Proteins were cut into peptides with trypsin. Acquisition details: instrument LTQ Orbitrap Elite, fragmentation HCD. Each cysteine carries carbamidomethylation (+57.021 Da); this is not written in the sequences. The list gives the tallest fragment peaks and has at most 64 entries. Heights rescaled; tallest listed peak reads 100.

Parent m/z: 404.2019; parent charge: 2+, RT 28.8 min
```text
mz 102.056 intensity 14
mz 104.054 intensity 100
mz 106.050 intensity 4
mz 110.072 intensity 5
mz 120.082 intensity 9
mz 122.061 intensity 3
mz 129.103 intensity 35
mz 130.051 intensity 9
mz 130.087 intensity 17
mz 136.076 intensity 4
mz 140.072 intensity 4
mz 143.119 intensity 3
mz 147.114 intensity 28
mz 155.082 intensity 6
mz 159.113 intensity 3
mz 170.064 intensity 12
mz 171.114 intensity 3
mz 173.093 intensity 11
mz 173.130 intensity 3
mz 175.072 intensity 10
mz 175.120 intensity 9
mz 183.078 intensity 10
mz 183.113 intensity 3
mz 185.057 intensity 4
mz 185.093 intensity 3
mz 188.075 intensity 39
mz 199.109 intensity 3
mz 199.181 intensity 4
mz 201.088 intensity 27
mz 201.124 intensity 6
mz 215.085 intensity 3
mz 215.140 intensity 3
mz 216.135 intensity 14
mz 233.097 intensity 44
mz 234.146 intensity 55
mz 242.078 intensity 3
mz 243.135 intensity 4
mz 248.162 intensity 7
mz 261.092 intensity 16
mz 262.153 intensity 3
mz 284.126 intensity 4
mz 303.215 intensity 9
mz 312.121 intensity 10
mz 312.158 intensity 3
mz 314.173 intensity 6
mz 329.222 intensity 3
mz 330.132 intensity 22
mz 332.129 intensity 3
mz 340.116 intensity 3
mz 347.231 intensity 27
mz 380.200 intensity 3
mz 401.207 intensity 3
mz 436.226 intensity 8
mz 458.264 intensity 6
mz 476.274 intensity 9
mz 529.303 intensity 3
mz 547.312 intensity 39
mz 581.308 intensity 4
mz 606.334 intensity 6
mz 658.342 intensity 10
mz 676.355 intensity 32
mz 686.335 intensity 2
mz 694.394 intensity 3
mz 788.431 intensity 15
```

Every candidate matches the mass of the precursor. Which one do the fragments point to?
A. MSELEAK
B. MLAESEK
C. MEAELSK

Choice C, MEAELSK. The number of matched b and y ions is 2 for A, 2 for B and 8 for C.

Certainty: almost certain, 99%
Peaks accounted for:
104.054	imm M
234.146	y2
233.097	a2
547.312	y5
129.103	y1-H2O
676.355	y6
147.114	y1
347.231	y3
201.088	EA internal
330.132	EAE internal
130.087	y1-NH3
261.092	b2
102.056	imm E
216.135	y2-H2O
173.093	EA-CO internal
658.342	y6-H2O
312.121	EAE-H2O internal
183.078	EA-H2O internal
476.274	y4
458.264	y4-H2O
201.124	LS internal
314.173	AEL internal
243.135	EL internal
401.207	AELS internal
215.140	EL-CO internal
332.129	b3
183.113	LS-H2O internal
329.222	y3-H2O
529.303	y5-H2O
173.130	LS-CO internal